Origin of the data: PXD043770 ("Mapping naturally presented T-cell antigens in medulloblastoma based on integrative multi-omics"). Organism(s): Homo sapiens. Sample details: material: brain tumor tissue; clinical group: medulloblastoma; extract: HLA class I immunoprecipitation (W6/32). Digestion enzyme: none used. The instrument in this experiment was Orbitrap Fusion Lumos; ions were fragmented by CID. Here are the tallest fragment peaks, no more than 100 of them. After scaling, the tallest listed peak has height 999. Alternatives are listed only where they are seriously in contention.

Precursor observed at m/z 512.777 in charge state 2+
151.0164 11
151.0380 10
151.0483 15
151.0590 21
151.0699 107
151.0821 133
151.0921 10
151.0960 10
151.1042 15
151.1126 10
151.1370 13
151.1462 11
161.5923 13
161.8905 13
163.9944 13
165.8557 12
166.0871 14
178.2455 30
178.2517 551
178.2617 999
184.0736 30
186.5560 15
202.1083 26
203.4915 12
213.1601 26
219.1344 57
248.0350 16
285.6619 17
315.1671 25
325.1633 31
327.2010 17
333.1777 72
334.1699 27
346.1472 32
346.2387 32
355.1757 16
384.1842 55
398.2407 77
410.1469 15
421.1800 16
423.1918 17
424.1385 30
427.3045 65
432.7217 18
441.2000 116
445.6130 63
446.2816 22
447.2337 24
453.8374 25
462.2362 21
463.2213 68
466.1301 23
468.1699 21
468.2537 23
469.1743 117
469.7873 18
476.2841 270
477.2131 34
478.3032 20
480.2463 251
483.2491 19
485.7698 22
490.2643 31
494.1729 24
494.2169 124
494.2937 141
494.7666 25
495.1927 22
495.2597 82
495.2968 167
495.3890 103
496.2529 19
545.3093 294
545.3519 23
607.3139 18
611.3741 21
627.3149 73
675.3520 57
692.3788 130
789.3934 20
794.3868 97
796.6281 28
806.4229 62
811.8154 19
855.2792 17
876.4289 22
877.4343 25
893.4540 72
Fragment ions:
219.1344,y2 +SL
333.1777,y3 +N
480.2463,y4 +F
627.3149,y5 +F
213.1601,b2 +VL
398.2407,b4 +AN
545.3093,b5 +F
692.3788,b6 +F
806.4229,b7 +N
893.4540,b8 +S
315.1671,y3-H2O
462.2362,y4-H2O
463.2213,y4-NH3
794.3868,y7-H2O
675.3520,b6-NH3
789.3934,b7-NH3
876.4289,b8-NH3
Best candidate: VLANFFNSL - 0.99
Calculated mass: 1023.5389 Da; Explained intensity: 25%; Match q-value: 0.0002; Protein: Cytoplasmic dynein 1 light intermediate chain 1 (DYNC1LI1, Q9Y6G9); Location: 443-451